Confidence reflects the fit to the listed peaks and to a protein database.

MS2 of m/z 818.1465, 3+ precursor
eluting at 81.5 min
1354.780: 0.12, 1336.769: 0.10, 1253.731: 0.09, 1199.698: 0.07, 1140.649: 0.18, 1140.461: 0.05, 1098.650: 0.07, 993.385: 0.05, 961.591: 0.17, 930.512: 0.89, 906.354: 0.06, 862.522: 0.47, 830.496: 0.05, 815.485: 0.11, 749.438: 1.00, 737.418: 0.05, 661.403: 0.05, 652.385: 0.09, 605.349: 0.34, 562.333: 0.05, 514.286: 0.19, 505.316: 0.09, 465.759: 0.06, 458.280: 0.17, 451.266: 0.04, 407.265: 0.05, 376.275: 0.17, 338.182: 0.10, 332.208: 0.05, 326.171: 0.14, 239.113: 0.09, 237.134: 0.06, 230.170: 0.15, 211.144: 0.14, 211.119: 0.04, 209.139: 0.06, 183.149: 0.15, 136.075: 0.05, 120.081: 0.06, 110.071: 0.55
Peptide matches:
1. [TMT6plex]-K[Succinyl]FPLDPLITHVLPFEK[TMT6plex]	90%
PTMs: a TMT 6/10/11-plex tag on the N-terminus, succinylation on K1 and a TMT 6/10/11-plex tag on K16
Precursor error: -0.3 ppm
Protein's organism: Mus musculus
Precursor neutral mass: 2451.418 Da
Order not fixed by the main ion series: P3-L4
Ion assignments: 110.071 [Imm-H] | 120.081 [Imm-F] | 183.149 [int(PL-CO)] | 209.139 [int(HV-CO)] | 211.119 [int(TH-CO)] | 211.144 [int(PL)] | 230.170 [whole tag] | 237.134 [int(HV)] | 239.113 [int(TH)] | 326.171 [int(PLD)] | 338.182 [int(THV)] | 376.275 [y1] | 451.266 [int(ITHV)] | 458.280 [b1] | 465.759 [b5(2+)] | 505.316 [y2] | 514.286 [b6(2+)] | 562.333 [int(PLITH)] | 605.349 [b2] | 652.385 [y3] | 661.403 [int(PLITHV)] | 737.418 [b10-H2O(2+)] | 749.438 [y4] | 815.485 [b4] | 862.522 [y5] | 930.512 [b5] | 961.591 [y6] | 1098.650 [y7] | 1140.649 [b7] | 1199.698 [y8] | 1253.731 [b8] | 1336.769 [b9-H2O] | 1354.780 [b9]

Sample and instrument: Source organism: Mus musculus. The sample: strain: C57BL/6N; sex: male and female mixed in TMT set. Digest: trypsin. The instrument was Orbitrap Exploris 240, and the fragmentation method was HCD.